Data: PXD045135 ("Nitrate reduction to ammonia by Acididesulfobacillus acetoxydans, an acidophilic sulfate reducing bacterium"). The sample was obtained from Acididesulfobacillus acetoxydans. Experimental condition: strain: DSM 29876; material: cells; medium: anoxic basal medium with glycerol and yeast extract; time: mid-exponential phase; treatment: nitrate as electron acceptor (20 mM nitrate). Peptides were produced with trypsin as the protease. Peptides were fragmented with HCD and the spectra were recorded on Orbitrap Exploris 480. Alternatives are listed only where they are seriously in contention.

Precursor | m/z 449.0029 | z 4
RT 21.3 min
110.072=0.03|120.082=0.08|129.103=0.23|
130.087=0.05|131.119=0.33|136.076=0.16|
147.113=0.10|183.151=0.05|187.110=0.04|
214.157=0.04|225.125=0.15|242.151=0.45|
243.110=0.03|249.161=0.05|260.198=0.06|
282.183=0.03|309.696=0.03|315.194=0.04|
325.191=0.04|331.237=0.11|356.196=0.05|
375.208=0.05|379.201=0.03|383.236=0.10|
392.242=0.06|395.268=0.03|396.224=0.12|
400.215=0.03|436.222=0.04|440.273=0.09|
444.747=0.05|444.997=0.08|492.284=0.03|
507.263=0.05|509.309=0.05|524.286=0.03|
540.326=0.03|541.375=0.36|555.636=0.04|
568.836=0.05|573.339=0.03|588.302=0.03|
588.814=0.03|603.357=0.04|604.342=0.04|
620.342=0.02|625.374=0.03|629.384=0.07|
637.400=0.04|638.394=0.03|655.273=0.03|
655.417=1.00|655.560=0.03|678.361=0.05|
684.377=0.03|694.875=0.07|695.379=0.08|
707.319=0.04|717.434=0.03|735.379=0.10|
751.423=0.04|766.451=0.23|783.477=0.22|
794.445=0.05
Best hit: KYLNELREEIKETK 90%
Modifications: none
Monoisotopic mass: 1791.9731 Da
Error: +5.3 ppm
Explained intensity: 17%
Backbone bonds with an ion: 6 of 13
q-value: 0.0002
Protein: Transcriptional regulator, AbrB (DEACI_2905, A0A8S0XCE1)
Location: 49-62
Neutral mass: 1791.982 Da
Peak annotations:
m/z 129.103: y1-H2O
m/z 136.076: Imm-Y
m/z 147.113: y1
m/z 695.379: y11 2+ isotope
m/z 444.997: prec-NH3 4+ isotope
m/z 694.875: y11 2+
m/z 444.747: prec-NH3 4+
m/z 130.087: y1-NH3
m/z 555.636: y13 3+
m/z 751.423: y12 2+
m/z 309.696: y5 2+
m/z 573.339: y9 2+
Probably co-isolated: LQNPLALK [z=2] - b2 242.151, y2 260.198, y3 331.237, b3 356.196, y5 541.375, y6 655.417, y7 783.477